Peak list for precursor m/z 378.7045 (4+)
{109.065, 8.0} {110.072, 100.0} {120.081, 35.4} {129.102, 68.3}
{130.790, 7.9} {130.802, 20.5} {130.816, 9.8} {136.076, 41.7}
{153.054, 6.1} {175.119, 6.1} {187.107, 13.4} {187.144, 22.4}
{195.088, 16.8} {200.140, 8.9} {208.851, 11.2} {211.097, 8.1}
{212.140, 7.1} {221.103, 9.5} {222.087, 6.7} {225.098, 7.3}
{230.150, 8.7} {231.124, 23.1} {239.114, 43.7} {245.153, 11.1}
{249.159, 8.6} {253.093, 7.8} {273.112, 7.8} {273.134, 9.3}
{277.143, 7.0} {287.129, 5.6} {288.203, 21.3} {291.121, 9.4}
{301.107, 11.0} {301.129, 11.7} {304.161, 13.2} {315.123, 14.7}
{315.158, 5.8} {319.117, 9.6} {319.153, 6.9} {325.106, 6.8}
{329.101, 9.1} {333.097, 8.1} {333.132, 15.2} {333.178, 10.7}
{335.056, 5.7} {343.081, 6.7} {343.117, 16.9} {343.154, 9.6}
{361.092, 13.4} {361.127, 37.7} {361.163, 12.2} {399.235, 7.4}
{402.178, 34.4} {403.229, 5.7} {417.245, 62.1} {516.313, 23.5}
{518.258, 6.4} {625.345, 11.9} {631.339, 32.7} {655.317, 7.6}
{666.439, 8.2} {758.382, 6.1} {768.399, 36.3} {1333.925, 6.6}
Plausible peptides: {"THYLTKHDVERL": 0.99}
Calculated monoisotopic mass: 1510.7892 Da; Precursor mass error: -0.2 ppm; Explained intensity: 39%; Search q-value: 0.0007; From protein: Dolichyl-diphosphooligosaccharide--protein glycosyltransferase subunit 2 (RPN2, P04844); Protein positions: 26-37; Organism: Homo sapiens; Observed mass: 1510.789 Da; Order not shown by the fragments: T1-H2, L4-K6, R11-L12
Peak labels:
110.072,Imm-H
136.076,Imm-Y
221.103,b2-H2O
239.114,b2
288.203,y2
399.235,y3-H2O
402.178,b3
417.245,y3
516.313,y4
631.339,y5
768.399,y6

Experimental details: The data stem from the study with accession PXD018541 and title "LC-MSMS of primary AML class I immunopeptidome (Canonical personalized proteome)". Species: Homo sapiens. About 98 million thawed leukemic blasts were snap-frozen. MHC class I peptides were immunopurified and analysed by label-free LC-MS/MS on a Q Exactive HF, mostly in two technical replicates per sample. The sample: material: leukemic blasts; clinical group: acute myeloid leukemia; extract: MHC class I peptides. The analysis was done without digesting the sample with a protease. Instrument for these spectra: Q Exactive HF.